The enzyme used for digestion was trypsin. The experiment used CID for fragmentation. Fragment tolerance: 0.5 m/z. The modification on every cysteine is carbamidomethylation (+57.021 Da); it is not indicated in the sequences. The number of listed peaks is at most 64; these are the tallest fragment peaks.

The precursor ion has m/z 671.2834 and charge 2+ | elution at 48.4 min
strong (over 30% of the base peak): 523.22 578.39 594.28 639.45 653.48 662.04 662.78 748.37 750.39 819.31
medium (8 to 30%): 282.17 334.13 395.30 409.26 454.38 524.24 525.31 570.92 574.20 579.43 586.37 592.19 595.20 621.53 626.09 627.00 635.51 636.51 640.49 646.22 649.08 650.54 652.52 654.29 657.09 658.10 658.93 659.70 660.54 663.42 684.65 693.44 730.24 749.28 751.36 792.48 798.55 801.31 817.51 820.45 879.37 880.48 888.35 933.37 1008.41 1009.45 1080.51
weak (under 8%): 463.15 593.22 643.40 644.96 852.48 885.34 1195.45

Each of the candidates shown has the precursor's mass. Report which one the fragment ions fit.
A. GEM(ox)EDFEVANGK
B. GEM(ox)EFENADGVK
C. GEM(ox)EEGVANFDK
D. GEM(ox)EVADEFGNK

It's C: GEM(ox)EEGVANFDK. The matched b and y ions number 6 for A, 6 for B, 17 for C and 8 for D.

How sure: very high
Explained peaks:
  409.26 y3
  523.22 y4
  594.28 y5
  693.44 y6
  750.39 y7
  879.37 y8
  1008.41 y9
  578.39 y10++
  334.13 b3
  463.15 b4
  592.19 b5
  649.08 b6
  748.37 b7
  819.31 b8
  933.37 b9
  1080.51 b10
  1195.45 b11
  574.20 b5-H2O
  730.24 b7-H2O
  801.31 b8-H2O
  662.04 precursor-H2O++
  524.24 y4 iso1
  593.22 b5 iso1
  595.20 y5 iso1
  749.28 b7 iso1
  751.36 y7 iso1
  820.45 b8 iso1
  880.48 y8 iso1
  1009.45 y9 iso1